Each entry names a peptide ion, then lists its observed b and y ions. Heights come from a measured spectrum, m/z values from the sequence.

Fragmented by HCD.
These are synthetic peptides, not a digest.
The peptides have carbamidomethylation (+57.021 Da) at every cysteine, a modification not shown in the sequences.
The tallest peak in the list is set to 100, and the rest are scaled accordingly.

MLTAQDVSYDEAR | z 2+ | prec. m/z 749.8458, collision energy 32
1) 175.119 [20] "y1"
2) 245.132 [60] "b2"
3) 246.156 [29] "y2"
4) 346.180 [36] "b3"
5) 375.199 [39] "y3"
6) 417.217 [5] "b4"
7) 490.226 [16] "y4"
8) 541.741 [3] "y9^2"
9) 545.275 [3] "b5"
10) 653.289 [22] "y5"
11) 660.302 [4] "b6"
12) 740.321 [100] "y6"
13) 839.389 [65] "y7"
14) 846.403 [31] "b8"
15) 954.416 [90] "y8"
16) 1082.475 [60] "y9"
17) 1153.512 [55] "y10"
18) 1254.560 [64] "y11"
19) 1367.644 [4] "y12"

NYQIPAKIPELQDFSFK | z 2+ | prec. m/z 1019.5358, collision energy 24
1) 147.113 [2] "y1"
2) 278.114 [9] "b2"
3) 294.181 [4] "y2"
4) 381.213 [6] "y3"
5) 406.172 [70] "b3"
6) 519.256 [40] "b4"
7) 528.282 [12] "y4"
8) 643.309 [4] "y5"
9) 760.411 [20] "y13^2"
10) 771.367 [3] "y6"
11) 815.441 [2] "b7"
12) 816.953 [10] "y14^2"
13) 872.949 [5] "b15^2"
14) 880.983 [9] "y15^2"
15) 884.451 [5] "y7"
16) 928.525 [27] "b8"
17) 946.483 [2] "b16^2"
18) 962.514 [5] "y16^2"
19) 1013.494 [3] "y8"
20) 1110.547 [43] "y9"
21) 1154.620 [4] "b10"
22) 1223.631 [12] "y10"
23) 1267.704 [2] "b11"
24) 1351.726 [5] "y11"
25) 1395.763 [2] "b12"
26) 1422.763 [4] "y12"
27) 1510.790 [7] "b13"
28) 1519.816 [100] "y13"
29) 1632.900 [6] "y14"
30) 1744.891 [2] "b15"

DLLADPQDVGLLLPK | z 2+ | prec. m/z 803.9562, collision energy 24
1) 147.113 [2] "y1"
2) 229.118 [70] "b2"
3) 244.166 [42] "y2"
4) 342.202 [78] "b3"
5) 357.250 [18] "y3"
6) 413.239 [30] "b4"
7) 470.334 [6] "y4"
8) 528.266 [30] "b5"
9) 540.327 [44] "y10^2"
10) 583.418 [2] "y5"
11) 597.840 [12] "y11^2"
12) 633.359 [3] "y12^2"
13) 640.439 [14] "y6"
14) 689.901 [19] "y13^2"
15) 739.508 [5] "y7"
16) 753.378 [1] "b7"
17) 854.535 [5] "y8"
18) 967.473 [7] "b9"
19) 982.593 [3] "y9"
20) 1024.495 [1] "b10"
21) 1079.646 [100] "y10"
22) 1137.579 [3] "b11"
23) 1194.673 [49] "y11"
24) 1250.663 [7] "b12"
25) 1265.710 [40] "y12"
26) 1363.747 [8] "b13"
27) 1378.794 [3] "y13"

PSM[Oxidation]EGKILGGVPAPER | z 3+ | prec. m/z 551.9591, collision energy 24
1) 285.156 [49] "y5^2"
2) 380.189 [3] "b7^2"
3) 401.214 [5] "y3"
4) 436.731 [8] "b8^2"
5) 461.170 [3] "b4"
6) 493.752 [5] "b10^2"
7) 543.287 [59] "b11^2"
8) 569.304 [100] "y5"
9) 646.286 [3] "b6"
10) 725.394 [3] "y7"
11) 735.393 [5] "y14^2"
12) 778.909 [8] "y15^2"
13) 782.416 [11] "y8"
14) 1085.566 [8] "b11"

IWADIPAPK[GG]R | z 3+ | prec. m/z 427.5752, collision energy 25
1) 175.119 [3] "y1"
2) 257.658 [29] "y3^2"
3) 300.171 [14] "b2"
4) 341.703 [49] "y5^2"
5) 371.208 [3] "b3"
6) 398.245 [4] "y6^2"
7) 417.257 [3] "y2"
8) 486.235 [31] "b4"
9) 491.277 [2] "y8^2"
10) 514.310 [100] "y3"
11) 584.317 [3] "y9^2"
12) 585.347 [19] "y4"
13) 599.319 [52] "b5"
14) 682.399 [52] "y5"
15) 696.372 [2] "b6"
16) 767.409 [1] "b7"
17) 795.484 [1] "y6"
18) 910.510 [3] "y7"

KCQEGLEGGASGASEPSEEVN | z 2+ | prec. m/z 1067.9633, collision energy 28
1) 133.061 [4] "y1"
2) 232.129 [7] "y2"
3) 289.133 [4] "b2"
4) 361.172 [5] "y3"
5) 417.191 [6] "b3"
6) 490.214 [4] "y4"
7) 546.234 [11] "b4"
8) 587.761 [1] "b12^2"
9) 603.255 [5] "b5"
10) 623.280 [3] "b13^2"
11) 666.796 [2] "b14^2"
12) 674.299 [100] "y6"
13) 716.340 [25] "b6"
14) 731.317 [6] "b15^2"
15) 779.844 [4] "b16^2"
16) 803.342 [7] "y7"
17) 823.360 [3] "b17^2"
18) 845.382 [35] "b7"
19) 887.881 [9] "b18^2"
20) 890.374 [4] "y8"
21) 902.404 [9] "b8"
22) 952.402 [23] "b19^2"
23) 959.425 [8] "b9"
24) 1001.937 [8] "b20^2"
25) 1018.432 [4] "y10"
26) 1030.462 [28] "b10"
27) 1105.464 [3] "y11"
28) 1117.494 [18] "b11"
29) 1174.516 [7] "b12"
30) 1176.501 [1] "y12"
31) 1245.553 [26] "b13"
32) 1290.544 [2] "y14"
33) 1332.585 [11] "b14"
34) 1461.627 [42] "b15"

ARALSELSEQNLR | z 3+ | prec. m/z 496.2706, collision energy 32
1) 175.119 [11] "y1"
2) 228.146 [2] "b2"
3) 288.203 [6] "y2"
4) 299.183 [2] "b3"
5) 314.674 [1] "b6^2"
6) 373.693 [2] "y6^2"
7) 402.246 [16] "y3"
8) 412.267 [9] "b4"
9) 414.732 [3] "b8^2"
10) 499.299 [12] "b5"
11) 530.305 [41] "y4"
12) 628.341 [100] "b6"
13) 659.347 [31] "y5"
14) 741.425 [21] "b7"
15) 746.379 [65] "y6"
16) 828.457 [6] "b8"
17) 859.463 [6] "y7"
18) 957.500 [2] "b9"

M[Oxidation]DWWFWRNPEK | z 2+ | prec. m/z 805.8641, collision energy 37
1) 147.113 [24] "y1"
2) 263.070 [70] "b2"
3) 276.155 [9] "y2"
4) 373.208 [31] "y3"
5) 449.149 [69] "b3"
6) 487.251 [8] "y4"
7) 581.793 [6] "y8^2"
8) 635.228 [5] "b4"
9) 643.352 [33] "y5"
10) 674.833 [7] "y9^2"
11) 829.432 [58] "y6"
12) 976.500 [100] "y7"
13) 1162.579 [61] "y8"
14) 1238.520 [4] "b8"
15) 1348.659 [12] "y9"

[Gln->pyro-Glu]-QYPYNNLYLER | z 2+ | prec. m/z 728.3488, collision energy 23
1) 175.119 [4] "y1"
2) 304.162 [6] "y2"
3) 372.155 [5] "b3"
4) 417.246 [9] "y3"
5) 580.309 [16] "y4"
6) 591.301 [100] "y9^2"
7) 649.262 [1] "b5"
8) 693.393 [7] "y5"
9) 763.305 [5] "b6"
10) 807.436 [10] "y6"
11) 876.389 [9] "b7"
12) 921.479 [11] "y7"
13) 1084.542 [5] "y8"
14) 1181.595 [2] "y9"

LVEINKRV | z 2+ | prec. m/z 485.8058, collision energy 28
1) 118.086 [1] "y1"
2) 213.160 [29] "b2"
3) 274.187 [2] "y2"
4) 315.208 [2] "y5^2"
5) 342.202 [11] "b3"
6) 379.730 [30] "y6^2"
7) 402.282 [2] "y3"
8) 427.266 [3] "b7^2"
9) 429.264 [32] "y7^2"
10) 516.325 [20] "y4"
11) 629.409 [27] "y5"
12) 758.452 [100] "y6"
13) 857.520 [11] "y7"

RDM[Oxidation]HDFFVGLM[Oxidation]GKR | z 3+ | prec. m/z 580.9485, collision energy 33
1) 175.119 [15] "y1"
2) 254.139 [2] "y4^2"
3) 272.135 [10] "b2"
4) 278.618 [8] "b4^2"
5) 303.214 [1] "y2"
6) 310.681 [2] "y5^2"
7) 336.132 [100] "b5^2"
8) 339.192 [10] "y6^2"
9) 360.235 [11] "y3"
10) 388.726 [9] "y7^2"
11) 409.666 [93] "b6^2"
12) 419.171 [4] "b3"
13) 462.260 [2] "y8^2"
14) 483.200 [43] "b7^2"
15) 507.271 [11] "y4"
16) 532.735 [6] "b8^2"
17) 535.794 [3] "y9^2"
18) 556.230 [7] "b4"
19) 561.245 [12] "b9^2"
20) 620.355 [7] "y5"
21) 671.257 [22] "b5"
22) 677.376 [61] "y6"
23) 735.355 [1] "y12^2"
24) 776.445 [28] "y7"
25) 818.325 [15] "b6"
26) 923.513 [13] "y8"
27) 965.393 [14] "b7"
28) 1064.462 [2] "b8"
29) 1070.582 [4] "y9"
30) 1185.609 [1] "y10"

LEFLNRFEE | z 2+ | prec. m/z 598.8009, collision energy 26
1) 148.060 [10] "y1"
2) 243.134 [58] "b2"
3) 390.202 [17] "b3"
4) 424.171 [2] "y3"
5) 477.738 [12] "y7^2"
6) 503.286 [2] "b4"
7) 525.274 [5] "b8^2"
8) 580.273 [5] "y4"
9) 617.329 [1] "b5"
10) 694.315 [31] "y5"
11) 773.430 [4] "b6"
12) 807.400 [41] "y6"
13) 920.499 [8] "b7"
14) 954.468 [100] "y7"
15) 1049.542 [9] "b8"
16) 1083.510 [15] "y8"